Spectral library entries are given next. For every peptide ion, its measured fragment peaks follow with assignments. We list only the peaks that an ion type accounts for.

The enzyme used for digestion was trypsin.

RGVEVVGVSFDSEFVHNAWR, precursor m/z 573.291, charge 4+
110.068 16 Imm-H
157.097 6 b3(2+)
158.089 4 y1-17
175.116 10 y1
189.085 6 internal-SE-28
197.096 10 b2-17
203.065 5 internal-DS
217.081 12 internal-SE
263.100 11 internal-FD
285.201 8 a3
323.147 5 internal-HNA
332.116 11 internal-DSE
342.167 4 y5(2+)
344.172 6 y2-17
361.207 6 y2
364.152 7 internal-SEF
414.245 35 a4
425.214 15 b4-17
432.232 14 y3
442.241 100 b4
479.176 6 internal-FDSE
513.315 31 a5
524.278 6 b5-17
541.312 65 b5
542.324 7 b5 iso1
546.284 33 y4
612.384 20 a6
640.380 10 b6
666.315 7 y5-17
669.413 19 a7
680.387 4 b7-17
683.344 55 y5
697.406 74 b7
768.482 12 a8
782.416 31 y6
796.481 7 b8
865.494 5 b9-18
929.487 22 y7
1058.527 5 y8
1145.559 7 b11
1260.609 10 y10
Match confidence: 99%

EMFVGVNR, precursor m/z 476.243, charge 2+
120.080 38 Imm-F
175.117 23 y1
233.089 15 a2
261.092 23 b2
272.130 19 y2-17
388.228 11 y3
445.248 100 y4
527.283 11 y5-17
544.315 38 y5
691.399 38 y6
Match confidence: 90%

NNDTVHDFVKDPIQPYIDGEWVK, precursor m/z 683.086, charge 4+
84.045 32 Imm-E-18
84.079 23 Imm-K-17
86.096 82 Imm-L/I
87.056 27 a1
110.072 56 Imm-H
120.079 23 Imm-F
129.101 41 y1-18
130.082 23 y1-17
147.109 27 y1
159.093 27 Imm-W
212.066 27 b2-17
229.092 32 b2
246.177 23 y2
286.138 41 internal-IDG
302.093 100 internal-DGE
326.164 27 internal-DPI
339.204 45 internal-PIQ
373.146 38 internal-GEW
400.164 27 internal-HDF
427.155 23 b4-18
428.144 27 b4-17
432.264 33 y3
454.223 23 internal-DPIQ
499.228 41 b13(3+)
618.311 35 y5
664.289 18 b6-17
733.350 51 y6
779.288 27 b7-17
846.448 63 y7
926.370 18 b8-17
943.396 18 b8
1009.494 23 y8
1042.466 36 b9
1106.570 41 y9
Match confidence: 99%

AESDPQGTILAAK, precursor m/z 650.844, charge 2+
129.100 33 y1-18
173.087 86 a2
201.086 100 b2
218.148 27 y2
226.114 46 internal-PQ
272.166 27 y3-17
289.189 33 y3
384.182 20 internal-PQGT
402.274 20 y4
449.778 13 y9(2+)
497.277 13 internal-PQGTI
610.364 13 internal-PQGTIL
673.420 53 y7
784.467 13 y8-17
898.549 66 y9
1100.582 13 y11
Match confidence: 99%